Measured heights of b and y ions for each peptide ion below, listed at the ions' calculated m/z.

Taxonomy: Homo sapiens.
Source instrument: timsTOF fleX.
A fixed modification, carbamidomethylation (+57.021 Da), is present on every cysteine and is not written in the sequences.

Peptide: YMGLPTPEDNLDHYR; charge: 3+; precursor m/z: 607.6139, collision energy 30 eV
932.42,65 "y7"
1004.44,100 "b9"
1061.46,42 "y8"
1158.52,38 "y9"

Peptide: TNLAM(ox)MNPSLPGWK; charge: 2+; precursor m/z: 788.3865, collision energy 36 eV
547.25,23 "b5"
784.44,68 "y7"
792.34,40 "b7"
889.39,49 "b8"
898.48,19 "y8"
976.42,100 "b9"
1029.52,51 "y9"
1089.51,47 "b10"
1176.55,42 "y10"

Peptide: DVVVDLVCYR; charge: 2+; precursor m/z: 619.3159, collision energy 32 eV
597.28,100 "y4"
825.39,55 "y6"
900.45,30 "b8"
924.46,47 "y7"
1023.53,83 "y8"

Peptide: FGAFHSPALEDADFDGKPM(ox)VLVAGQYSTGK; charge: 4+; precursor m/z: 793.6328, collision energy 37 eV
622.29,16 "b12^2"
811.39,8 "y8"
815.38,8 "b8"
833.93,43 "y16^2"
903.41,45 "b17^2"
907.46,36 "y17^2"
910.46,21 "y9"
928.47,26 "b9"
964.97,100 "y18^2"
1000.49,40 "y19^2"
1023.55,27 "y10"
1025.45,26 "b19^2"
1057.51,31 "b10"
1058.01,6 "y20^2"
1074.99,16 "b20^2"
1122.53,43 "y21^2"